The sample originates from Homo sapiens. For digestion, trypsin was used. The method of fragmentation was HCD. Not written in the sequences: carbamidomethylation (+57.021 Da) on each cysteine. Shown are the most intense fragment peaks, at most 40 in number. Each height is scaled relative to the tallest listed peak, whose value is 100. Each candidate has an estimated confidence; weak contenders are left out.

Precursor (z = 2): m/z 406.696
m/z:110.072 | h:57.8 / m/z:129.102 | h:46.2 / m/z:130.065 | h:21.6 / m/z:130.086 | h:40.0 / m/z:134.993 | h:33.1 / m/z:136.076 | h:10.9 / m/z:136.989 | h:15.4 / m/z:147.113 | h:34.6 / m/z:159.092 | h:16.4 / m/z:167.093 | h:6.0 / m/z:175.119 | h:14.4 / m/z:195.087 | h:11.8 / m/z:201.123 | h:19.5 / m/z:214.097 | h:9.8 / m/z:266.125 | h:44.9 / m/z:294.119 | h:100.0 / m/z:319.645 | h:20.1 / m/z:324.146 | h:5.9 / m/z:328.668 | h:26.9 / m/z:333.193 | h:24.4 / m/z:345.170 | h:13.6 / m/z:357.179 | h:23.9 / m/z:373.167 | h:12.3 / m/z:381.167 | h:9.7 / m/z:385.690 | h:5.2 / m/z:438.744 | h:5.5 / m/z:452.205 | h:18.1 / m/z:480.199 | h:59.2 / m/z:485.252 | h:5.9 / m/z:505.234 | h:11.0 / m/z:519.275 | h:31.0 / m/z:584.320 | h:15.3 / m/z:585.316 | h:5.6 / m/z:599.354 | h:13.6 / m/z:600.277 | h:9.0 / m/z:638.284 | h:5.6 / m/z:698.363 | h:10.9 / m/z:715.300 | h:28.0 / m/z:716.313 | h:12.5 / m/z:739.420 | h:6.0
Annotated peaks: y1 +K at 147.11, y2 +W at 333.19, y3 +W at 519.28, y4++ +H at 328.67, y5++ +G at 357.18, b3 +(ac)-GGH at 294.12, b4 +W at 480.20, y1-H2O at 129.10, y1-NH3 at 130.09, a3 at 266.13, a4 at 452.21, int GH-CO at 167.09, int GH at 195.09, int HW at 324.15, int WW-CO at 345.17, int WW at 373.17, int GHW at 381.17, immonium H at 110.07, immonium W at 159.09
Peptide: (ac)-GGHWWK [near certain, 99%]
Mods: acetylation on the N-terminus | Formula: C40H49N11O8 | Explained intensity: 68% | Backbone bonds with an ion: 5 of 5 | Precursor neutral mass: 811.377 Da | Stretches of unproven order: none